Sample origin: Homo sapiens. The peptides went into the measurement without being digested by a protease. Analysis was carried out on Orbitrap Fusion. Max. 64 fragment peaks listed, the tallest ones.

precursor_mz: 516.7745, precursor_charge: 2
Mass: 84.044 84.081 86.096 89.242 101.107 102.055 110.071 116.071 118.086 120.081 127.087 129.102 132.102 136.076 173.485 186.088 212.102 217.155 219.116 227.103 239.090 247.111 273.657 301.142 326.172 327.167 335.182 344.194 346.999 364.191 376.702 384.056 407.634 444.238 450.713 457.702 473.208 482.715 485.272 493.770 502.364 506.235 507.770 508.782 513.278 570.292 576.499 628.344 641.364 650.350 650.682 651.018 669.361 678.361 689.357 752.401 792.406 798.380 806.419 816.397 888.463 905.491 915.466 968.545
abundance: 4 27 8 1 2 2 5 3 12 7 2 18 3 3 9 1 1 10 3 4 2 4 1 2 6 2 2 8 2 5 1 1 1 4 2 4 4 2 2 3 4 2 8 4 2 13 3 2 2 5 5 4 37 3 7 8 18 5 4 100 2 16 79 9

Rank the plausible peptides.
#1 KTNPEVM[Oxidation]VV 0.99

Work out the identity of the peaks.
816.397 b7 | 915.466 b8 | 669.361 b6 | 84.081 imm(K-NH3) | 570.292 b5 | 118.086 y1 | 217.155 y2 | 752.401 b7-CH4SO | 344.194 b3 | 507.770 precursor-H2O(2+) | 689.357 y6 | 326.172 int PEV | 798.380 b7-H2O | 364.191 y3 | 227.103 int PE | 84.044 imm(E-H2O) | 247.111 int VM[Oxidation] | 473.208 int PEVM[Oxidation] | 219.116 int VM[Oxidation]-CO | 641.364 a6 | 102.055 imm(E) | 101.107 a1 | 327.167 b3-NH3 | 335.182 b6(2+) | 212.102 int NP